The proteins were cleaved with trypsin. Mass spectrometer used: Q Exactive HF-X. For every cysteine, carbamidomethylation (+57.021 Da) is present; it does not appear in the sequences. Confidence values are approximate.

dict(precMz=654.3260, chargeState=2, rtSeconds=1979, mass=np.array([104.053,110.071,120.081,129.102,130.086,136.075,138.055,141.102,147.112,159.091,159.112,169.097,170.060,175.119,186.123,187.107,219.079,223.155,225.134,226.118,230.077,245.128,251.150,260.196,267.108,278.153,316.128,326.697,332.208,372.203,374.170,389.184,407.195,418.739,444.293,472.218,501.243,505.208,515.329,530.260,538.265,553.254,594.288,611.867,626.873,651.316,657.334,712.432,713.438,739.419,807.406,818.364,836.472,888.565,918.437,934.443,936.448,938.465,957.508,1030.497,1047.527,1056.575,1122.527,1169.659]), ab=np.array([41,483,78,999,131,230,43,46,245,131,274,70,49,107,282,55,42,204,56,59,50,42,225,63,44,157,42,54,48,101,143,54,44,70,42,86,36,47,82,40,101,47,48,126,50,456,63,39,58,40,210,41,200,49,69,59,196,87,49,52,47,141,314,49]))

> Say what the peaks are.
147.112 y1 +K, 278.153 y2 +M, 407.195 y3 +E, 651.316 y5 +PF, 807.406 y6 +K(+27.99), 936.448 y7 +E, 1122.527 y8 +W, 186.123 b2 +GK, 372.203 b3 +W, 501.243 b4 +E, 657.334 b5 +K(+27.99), 1030.497 b8 +PFE, 129.102 y1-H2O, 130.086 y1-NH3, 389.184 y3-H2O, 918.437 y7-H2O, 553.254 y8-NH3++, 169.097 b2-NH3, 374.170 int(PFE), 472.218 int(WEK(+27.99)), 505.208 int(PFEM), 530.260 int(EK(+27.99)PF), 104.053 M immonium, 120.081 F immonium, 159.091 W immonium

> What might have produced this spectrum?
{"GKWEK(+27.99)PFEMK": "good"}